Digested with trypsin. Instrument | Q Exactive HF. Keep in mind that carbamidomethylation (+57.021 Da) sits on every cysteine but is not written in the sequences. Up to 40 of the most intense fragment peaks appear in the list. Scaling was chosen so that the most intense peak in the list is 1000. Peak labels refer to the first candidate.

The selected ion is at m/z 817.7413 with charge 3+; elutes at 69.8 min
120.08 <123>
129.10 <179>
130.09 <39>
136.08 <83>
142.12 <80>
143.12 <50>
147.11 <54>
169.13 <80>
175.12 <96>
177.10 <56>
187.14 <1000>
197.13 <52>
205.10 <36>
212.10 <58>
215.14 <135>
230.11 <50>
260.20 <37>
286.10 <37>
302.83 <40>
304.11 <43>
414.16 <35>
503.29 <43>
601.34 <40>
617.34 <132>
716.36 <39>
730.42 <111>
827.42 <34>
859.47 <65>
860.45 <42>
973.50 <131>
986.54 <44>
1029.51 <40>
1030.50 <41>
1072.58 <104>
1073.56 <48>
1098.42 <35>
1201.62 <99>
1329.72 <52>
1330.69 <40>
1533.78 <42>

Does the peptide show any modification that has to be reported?
None.

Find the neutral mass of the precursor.
Take the m/z, subtract 1.00728, multiply what remains by 3, and you get 2450.202 Da.

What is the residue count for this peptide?
It contains 22 residues.

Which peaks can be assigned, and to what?
175.12 y1 +R, 503.29 y4 +TNL, 617.34 y5 +N, 730.42 y6 +I, 859.47 y7 +E, 973.50 y8 +N, 1072.58 y9 +V, 1201.62 y10 +E, 1329.72 y11 +K, 1533.78 y13 +GF, 215.14 b2 +TI, 197.13 b2-H2O, 187.14 a2, 177.10 GF-CO internal, 205.10 GF internal, 212.10 TQ-H2O internal, 230.11 TQ internal, 286.10 SDT-H2O internal, 304.11 SDT internal, 120.08 imm. F

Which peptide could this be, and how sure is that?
{"TISDTQSGQGFKEVNEINTNLR": 0.99}

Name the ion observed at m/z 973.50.
The peak at m/z 973.50 is assigned to y8, which represents the last 8 residues (NEINTNLR), charge 1+.

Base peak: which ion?
m/z 187.14 is identified as a2, representing the first 2 residues (TI), charge 1+, minus CO.